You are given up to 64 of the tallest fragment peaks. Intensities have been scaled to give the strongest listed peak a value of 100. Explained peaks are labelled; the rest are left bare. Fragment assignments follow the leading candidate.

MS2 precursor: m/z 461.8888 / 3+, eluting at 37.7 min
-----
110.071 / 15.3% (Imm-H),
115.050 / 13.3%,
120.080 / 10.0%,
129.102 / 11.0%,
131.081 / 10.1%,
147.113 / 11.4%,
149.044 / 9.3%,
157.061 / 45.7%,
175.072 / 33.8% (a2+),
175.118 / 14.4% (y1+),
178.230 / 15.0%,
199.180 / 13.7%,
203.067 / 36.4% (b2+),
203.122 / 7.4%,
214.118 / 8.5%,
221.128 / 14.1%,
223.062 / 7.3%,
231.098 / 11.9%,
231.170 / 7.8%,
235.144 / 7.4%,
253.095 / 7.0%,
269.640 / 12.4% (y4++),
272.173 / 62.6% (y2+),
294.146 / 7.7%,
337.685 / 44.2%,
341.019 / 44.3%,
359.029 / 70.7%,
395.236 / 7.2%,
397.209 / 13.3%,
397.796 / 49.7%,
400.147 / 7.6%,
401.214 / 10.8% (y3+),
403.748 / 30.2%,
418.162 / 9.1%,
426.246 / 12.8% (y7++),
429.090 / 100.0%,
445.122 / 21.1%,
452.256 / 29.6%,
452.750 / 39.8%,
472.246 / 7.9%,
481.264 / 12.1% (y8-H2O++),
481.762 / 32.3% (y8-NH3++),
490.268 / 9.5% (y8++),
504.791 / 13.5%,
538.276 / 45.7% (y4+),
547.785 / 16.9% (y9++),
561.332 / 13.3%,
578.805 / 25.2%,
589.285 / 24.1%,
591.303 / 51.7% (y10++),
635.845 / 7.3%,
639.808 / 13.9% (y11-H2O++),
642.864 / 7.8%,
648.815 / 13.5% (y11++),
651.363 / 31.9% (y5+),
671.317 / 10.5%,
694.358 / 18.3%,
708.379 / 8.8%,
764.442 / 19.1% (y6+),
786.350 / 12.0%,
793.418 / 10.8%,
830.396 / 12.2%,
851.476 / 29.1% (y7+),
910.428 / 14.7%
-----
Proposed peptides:
- SDSDQSLLHEPR [very strong]
Elemental formula: C56H90N18O23
Mass error: +1.4 ppm
Share of listed intensity explained: 35%
Cleavages seen: 11 of 11
Protein match: Semaphorin-3G (Sema3g, Q4LFA9)
Position in protein: 214-225
Observed mass: 1382.645 Da
Order taken from the database: none

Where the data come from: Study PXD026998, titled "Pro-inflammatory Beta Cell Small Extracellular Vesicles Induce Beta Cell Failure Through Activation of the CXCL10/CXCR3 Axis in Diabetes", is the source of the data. The sample analysed here came from Mus musculus. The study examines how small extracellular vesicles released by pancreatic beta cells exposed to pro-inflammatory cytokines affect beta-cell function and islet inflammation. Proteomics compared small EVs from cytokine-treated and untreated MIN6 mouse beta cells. Experimental condition: strain: MIN6; material: small extracellular vesicles from beta cells. For digestion, trypsin was used. Precursors were fragmented using HCD; instrument: Orbitrap Fusion Lumos.